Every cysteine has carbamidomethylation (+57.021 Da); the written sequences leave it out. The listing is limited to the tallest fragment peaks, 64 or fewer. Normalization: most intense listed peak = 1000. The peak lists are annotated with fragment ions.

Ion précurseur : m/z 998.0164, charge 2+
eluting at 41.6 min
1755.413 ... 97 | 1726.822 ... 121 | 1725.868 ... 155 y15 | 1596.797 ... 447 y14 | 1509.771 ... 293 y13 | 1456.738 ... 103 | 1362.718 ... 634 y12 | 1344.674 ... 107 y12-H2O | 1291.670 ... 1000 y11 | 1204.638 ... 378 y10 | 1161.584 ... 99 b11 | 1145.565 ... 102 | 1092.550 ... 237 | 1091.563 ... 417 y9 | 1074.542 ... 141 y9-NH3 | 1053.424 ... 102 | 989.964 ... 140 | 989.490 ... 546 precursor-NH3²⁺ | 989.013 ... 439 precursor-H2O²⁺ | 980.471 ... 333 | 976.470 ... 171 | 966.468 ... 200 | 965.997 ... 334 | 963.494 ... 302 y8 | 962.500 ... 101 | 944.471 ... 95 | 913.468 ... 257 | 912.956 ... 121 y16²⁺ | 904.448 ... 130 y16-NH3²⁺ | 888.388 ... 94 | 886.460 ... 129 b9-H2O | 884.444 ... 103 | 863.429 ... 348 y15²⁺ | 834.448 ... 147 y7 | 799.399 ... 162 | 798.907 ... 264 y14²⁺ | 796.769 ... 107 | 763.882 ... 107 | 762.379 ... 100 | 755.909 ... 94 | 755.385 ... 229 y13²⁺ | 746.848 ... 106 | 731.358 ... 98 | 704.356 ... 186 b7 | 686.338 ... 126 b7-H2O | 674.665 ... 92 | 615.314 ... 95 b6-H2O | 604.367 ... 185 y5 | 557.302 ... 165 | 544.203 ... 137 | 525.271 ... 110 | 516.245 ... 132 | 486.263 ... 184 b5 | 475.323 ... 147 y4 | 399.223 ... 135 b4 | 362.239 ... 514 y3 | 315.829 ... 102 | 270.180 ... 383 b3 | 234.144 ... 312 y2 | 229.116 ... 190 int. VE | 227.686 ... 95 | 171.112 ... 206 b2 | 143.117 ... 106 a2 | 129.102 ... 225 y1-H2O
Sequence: GLVESFASLQETEEIKSK, probability 99%
Formula: C87H143N21O32
Mass error: -1.3 ppm
Share of listed intensity explained: 69%
Bonds covered: 14 of 17

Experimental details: Sample details: run type: standard. Acquired with HCD fragmentation. These are synthetic peptides, not a digest.